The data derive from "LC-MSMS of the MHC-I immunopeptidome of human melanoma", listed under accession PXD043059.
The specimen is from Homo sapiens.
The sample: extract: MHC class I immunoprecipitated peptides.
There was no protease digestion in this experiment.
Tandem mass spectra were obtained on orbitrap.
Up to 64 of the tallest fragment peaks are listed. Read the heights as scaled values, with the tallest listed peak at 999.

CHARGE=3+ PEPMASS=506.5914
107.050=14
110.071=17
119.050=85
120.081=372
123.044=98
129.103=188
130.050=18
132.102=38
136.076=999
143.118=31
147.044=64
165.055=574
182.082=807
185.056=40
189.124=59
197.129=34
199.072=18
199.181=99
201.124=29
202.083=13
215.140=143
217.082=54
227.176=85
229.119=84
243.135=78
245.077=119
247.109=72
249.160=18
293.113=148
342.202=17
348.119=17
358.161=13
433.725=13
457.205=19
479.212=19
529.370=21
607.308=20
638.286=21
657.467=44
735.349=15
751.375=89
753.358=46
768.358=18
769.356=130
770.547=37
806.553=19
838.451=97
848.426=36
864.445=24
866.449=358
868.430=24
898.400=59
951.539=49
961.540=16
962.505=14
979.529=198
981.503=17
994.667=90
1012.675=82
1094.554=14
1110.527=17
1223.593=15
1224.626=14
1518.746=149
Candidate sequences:
  KMKDSYLILDEY	fairly confident
PTMs: none
Elemental formula: C69H108N14O22S
Calculated monoisotopic mass: 1516.7483 Da
Explained intensity: 53%
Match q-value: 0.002
From protein: S-adenosylmethionine-dependent nucleotide dehydratase RSAD2 (RSAD2, Q8WXG1)
Protein positions: 296-307
Species: Homo sapiens
Neutral mass: 1516.752 Da
Stretches of unproven order: K1-Y6, L9-E11
Fragment annotation: 136.076 = Y immonium, 182.082 = y1, 199.181 = int LI-28, 201.124 = int LD-28, 217.082 = int DE-28, 227.176 = int LI, 229.119 = int LD, 245.077 = int DE, 293.113 = y2-18, 342.202 = int ILD, 358.161 = int LDE, 433.725 = b7(2+), 479.212 = int DSYL, 735.349 = b6-18, 753.358 = b6, 838.451 = a7, 848.426 = b7-18, 866.449 = b7, 951.539 = a8, 962.505 = b8-17, 979.529 = b8